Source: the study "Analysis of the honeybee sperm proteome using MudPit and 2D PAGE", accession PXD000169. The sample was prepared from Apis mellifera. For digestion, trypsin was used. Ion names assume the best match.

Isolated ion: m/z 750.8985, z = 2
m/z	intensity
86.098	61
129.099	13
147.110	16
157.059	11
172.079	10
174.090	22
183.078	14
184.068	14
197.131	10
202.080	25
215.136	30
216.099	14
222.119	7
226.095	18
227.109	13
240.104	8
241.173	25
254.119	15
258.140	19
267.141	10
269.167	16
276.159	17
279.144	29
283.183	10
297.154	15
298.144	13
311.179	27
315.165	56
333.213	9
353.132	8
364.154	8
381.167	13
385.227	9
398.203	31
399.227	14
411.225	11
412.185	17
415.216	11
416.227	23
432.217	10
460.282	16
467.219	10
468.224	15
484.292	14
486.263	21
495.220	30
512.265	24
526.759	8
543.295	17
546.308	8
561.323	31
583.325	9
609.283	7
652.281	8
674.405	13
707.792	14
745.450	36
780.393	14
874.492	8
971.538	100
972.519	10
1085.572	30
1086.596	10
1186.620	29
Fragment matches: immonium L/I (86.10); y1-H2O (129.10); y1 (147.11); a2 (174.09); b2-H2O (184.07); int(LT-H2O) (197.13); b2 (202.08); int(LT) (215.14); int(TN) (216.10); y2-H2O (258.14); y2 (276.16); b3-H2O (297.15); b3-NH3 (298.14); b3 (315.17); b4-H2O (398.20); int(PEAI) (411.23); int(NPEA) (412.19); int(EAIT) (415.22); b4 (416.23); y4 (460.28); y9++ (486.26); b5-H2O (512.27); y10++ (543.30); y5 (561.32); b6-H2O (609.28); y6 (674.41); y7 (745.45); y8 (874.49); y9 (971.54); y10 (1085.57); y11 (1186.62)
Ranking:
1. NSLTNPEAITAIEK (confidence 0.99)
Modifications: none; Chemical formula: C64H109N17O24; Calculated monoisotopic mass: 1499.7831 Da; Precursor error: -0.5 ppm; Bond coverage: 11 of 13; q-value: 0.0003; Protein match: Dynein heavy chain 8, axonemal (LOC724806, A0A7M7MUP1); Observed mass: 1499.782 Da; Order taken from the database: N1-S2, A11-I12